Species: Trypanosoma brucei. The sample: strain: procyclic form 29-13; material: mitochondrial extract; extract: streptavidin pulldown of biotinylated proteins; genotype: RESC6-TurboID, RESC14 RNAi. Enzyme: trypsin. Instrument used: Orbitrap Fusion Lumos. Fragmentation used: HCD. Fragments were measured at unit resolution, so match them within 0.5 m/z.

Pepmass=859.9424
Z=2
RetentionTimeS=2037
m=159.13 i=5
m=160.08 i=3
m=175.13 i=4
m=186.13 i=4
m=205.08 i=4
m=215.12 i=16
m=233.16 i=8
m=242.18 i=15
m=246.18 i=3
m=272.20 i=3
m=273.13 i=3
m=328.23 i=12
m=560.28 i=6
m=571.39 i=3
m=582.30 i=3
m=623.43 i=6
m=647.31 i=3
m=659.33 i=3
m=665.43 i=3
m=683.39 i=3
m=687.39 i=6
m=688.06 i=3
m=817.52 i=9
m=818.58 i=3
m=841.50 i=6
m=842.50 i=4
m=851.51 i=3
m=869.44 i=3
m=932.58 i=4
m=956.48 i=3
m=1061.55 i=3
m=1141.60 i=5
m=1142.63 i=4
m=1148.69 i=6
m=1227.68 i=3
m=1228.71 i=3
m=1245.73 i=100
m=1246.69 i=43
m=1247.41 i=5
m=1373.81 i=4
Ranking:
1. MTLKPSEDTQQLTAR 99%
Elemental formula: C71H123N21O26S; Calculated monoisotopic mass: 1717.8669 Da; Cleavages seen: 9 of 14; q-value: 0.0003; Order not shown by the fragments: M1-T2, T9-T13
Fragment matches: y1 = 175.13, a2 = 205.08, b2-H2O = 215.12, b2 = 233.16, y2 = 246.18, b3-H2O = 328.23, y11^2 = 623.43, y7 = 817.52, y7 13C = 818.58, y8 = 932.58, y9 = 1061.55, y10 = 1148.69, y11-H2O = 1227.68, y11-NH3 = 1228.71, y11 = 1245.73, y11 13C = 1246.69, y12 = 1373.81